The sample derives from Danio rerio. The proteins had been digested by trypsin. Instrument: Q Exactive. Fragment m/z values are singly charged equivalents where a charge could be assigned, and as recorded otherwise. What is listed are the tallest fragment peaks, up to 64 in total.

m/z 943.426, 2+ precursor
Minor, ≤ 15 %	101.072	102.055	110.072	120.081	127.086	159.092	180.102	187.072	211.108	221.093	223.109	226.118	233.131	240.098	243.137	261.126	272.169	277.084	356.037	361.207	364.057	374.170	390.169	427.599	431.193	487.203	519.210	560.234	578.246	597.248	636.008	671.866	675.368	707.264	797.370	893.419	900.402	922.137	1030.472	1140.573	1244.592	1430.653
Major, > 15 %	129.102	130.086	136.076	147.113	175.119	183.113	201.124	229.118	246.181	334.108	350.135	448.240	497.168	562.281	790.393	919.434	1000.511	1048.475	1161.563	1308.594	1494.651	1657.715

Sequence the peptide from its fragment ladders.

The neutral mass of the precursor (m/z 943.426, 2+) is 1884.837 Da.

Series: y; read from: C-terminus; start: water plus a proton (19.018):
y1 147.113: +128.095 = K
y2 246.181: +99.068 = V
y3 361.207: +115.026 = D
y4 448.240: +87.033 = S
y5 562.281: +114.041 = N
y6 675.368: +113.087 = L/I
y7 790.393: +115.025 = D
y8 919.434: +129.041 = E
y9 1048.475: +129.041 = E
y10 1161.563: +113.088 = L/I
y11 1308.594: +147.031 = M(+15.99)
y13 1494.651: +186.057 = a gap (could be A + D, or E + G, in either order)
y14 1657.715: +163.064 = Y
Step from the final y ion to the whole peptide (MH+): 228.13 = a gap (could be D + L/I, or E + V, in either order)

b fragments, read from the N-terminus, starting with one proton (1.007):
b2 229.118: +228.111 = a gap (could be D + L/I, or E + V, or M + P, in either order)
b ion 578.246: +349.128 = a gap (could be W + Y, in either order)

These singly charged ions give only part of the sequence: (228.111 Da)Y(186.057 Da)M[Oxidation]LEEDLNSDVK. L stands for leucine or isoleucine, which have the same mass.

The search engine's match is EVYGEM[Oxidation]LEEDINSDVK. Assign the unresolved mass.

EV weighs 228.111, for the gap of 228.111.
GE weighs 186.064, for the gap of 186.057.
Its calculated mass is 1884.830 Da, and the precursor gives 1884.837.

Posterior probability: 99%
Fragment matches: 136.076 -> imm Y, 201.124 -> a2, 1048.475 -> y9, 1161.563 -> y10, 919.434 -> y8, 790.393 -> y7, 562.281 -> y5, 229.118 -> b2, 147.113 -> y1, 246.181 -> y2, 350.135 -> int(YGE), 334.108 -> int(GEM[Oxidation]), 1657.715 -> y14, 1494.651 -> y13, 1308.594 -> y11, 130.086 -> y1-NH3, 129.102 -> y1-H2O, 497.168 -> int(YGEM[Oxidation]), 448.240 -> y4, 187.072 -> int(GE), 374.170 -> b3-H2O, 261.126 -> int(M[Oxidation]L), 211.108 -> b2-H2O, 1030.472 -> y9-H2O, 431.193 -> b4-H2O, 1430.653 -> y13-CH4SO, 221.093 -> int(YG), 277.084 -> int(EM[Oxidation]), 675.368 -> y6, 390.169 -> int(EM[Oxidation]L), 560.234 -> b5-H2O, 707.264 -> b6-H2O, 233.131 -> int(M[Oxidation]L-CO), 361.207 -> y3, 1244.592 -> y11-CH4SO, 487.203 -> int(LEED), 102.055 -> a1, 519.210 -> int(EM[Oxidation]LE), 578.246 -> b5